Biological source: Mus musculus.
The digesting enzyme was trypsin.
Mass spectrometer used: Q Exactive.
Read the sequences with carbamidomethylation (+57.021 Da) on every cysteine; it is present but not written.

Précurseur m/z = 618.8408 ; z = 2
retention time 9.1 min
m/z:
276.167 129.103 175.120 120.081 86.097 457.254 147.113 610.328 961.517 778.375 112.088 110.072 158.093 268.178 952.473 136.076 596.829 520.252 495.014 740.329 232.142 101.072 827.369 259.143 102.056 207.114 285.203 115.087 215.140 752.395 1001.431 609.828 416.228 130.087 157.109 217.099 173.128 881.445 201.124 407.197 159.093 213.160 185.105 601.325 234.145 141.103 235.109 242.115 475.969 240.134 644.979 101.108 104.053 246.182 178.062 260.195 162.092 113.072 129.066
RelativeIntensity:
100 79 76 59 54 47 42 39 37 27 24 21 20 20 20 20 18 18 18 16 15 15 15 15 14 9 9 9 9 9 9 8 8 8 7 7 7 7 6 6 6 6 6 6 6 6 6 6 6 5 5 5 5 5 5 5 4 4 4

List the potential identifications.
KRAEFTVETR [0.99]

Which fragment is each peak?
y2: 276.167
y1: 175.120
imm(F): 120.081
parent-NH3^2+: 610.328
b8: 961.517
imm(R-NH3): 112.088
y1-NH3: 158.093
b2-NH3: 268.178
y8: 952.473
y2-NH3: 259.143
imm(E): 102.056
b2: 285.203
y6: 752.395
parent-H2O^2+: 609.828
y1-H2O: 157.109
int. TV-CO: 173.128
y7: 881.445
int. TV: 201.124
a1: 101.108

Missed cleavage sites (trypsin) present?
It contains 2, located after K1 and R2.

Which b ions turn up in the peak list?
b2 and b8.